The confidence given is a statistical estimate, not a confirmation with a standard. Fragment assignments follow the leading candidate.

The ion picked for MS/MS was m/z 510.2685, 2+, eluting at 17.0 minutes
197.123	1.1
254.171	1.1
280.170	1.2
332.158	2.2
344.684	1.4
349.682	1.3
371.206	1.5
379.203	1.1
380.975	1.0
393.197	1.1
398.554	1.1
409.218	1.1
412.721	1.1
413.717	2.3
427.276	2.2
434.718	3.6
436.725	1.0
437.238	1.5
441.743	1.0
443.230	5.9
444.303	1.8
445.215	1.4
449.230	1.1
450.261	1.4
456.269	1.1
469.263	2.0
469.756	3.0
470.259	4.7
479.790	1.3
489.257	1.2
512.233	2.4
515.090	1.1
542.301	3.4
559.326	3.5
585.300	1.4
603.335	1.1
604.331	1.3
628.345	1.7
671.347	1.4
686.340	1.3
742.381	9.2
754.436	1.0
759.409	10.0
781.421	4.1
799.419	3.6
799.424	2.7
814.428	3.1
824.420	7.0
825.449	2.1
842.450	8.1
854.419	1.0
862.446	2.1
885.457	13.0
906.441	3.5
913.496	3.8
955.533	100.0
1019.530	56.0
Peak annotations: y3 +IRR at 444.303; y4 +D at 559.326; y4²⁺ at 280.170; y5²⁺ +E at 344.684; y6 +A at 759.409; y7 +M[+15.9949] at 906.441; b3 +LM[+15.9949]A at 332.158; y3-NH3 at 427.276; y4-NH3 at 542.301; y5-NH3 at 671.347; y6-NH3 at 742.381; y6-H2O²⁺ at 371.206; y7-NH3²⁺ at 445.215; b5-CH4SO at 512.233; b7-CH4SO at 781.421; precursor at 1019.530
Candidate: LM[+15.9949]AEDIRR 90%
Mods: oxidation on M2; Theoretical neutral mass: 1018.5230 Da; Bond coverage: 5 of 7; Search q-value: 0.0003; Protein: Ribose-phosphate pyrophosphokinase (prs, B8GZV1); Protein's organism: Caulobacter vibrioides; Precursor neutral mass: 1018.522 Da

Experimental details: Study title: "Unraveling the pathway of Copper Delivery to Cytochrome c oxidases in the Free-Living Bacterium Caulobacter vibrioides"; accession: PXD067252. The sample was taken from Caulobacter vibrioides NA1000. The sample: strain: NA1000; material: whole cells. The protease used was trypsin. Instrument = timsTOF Pro.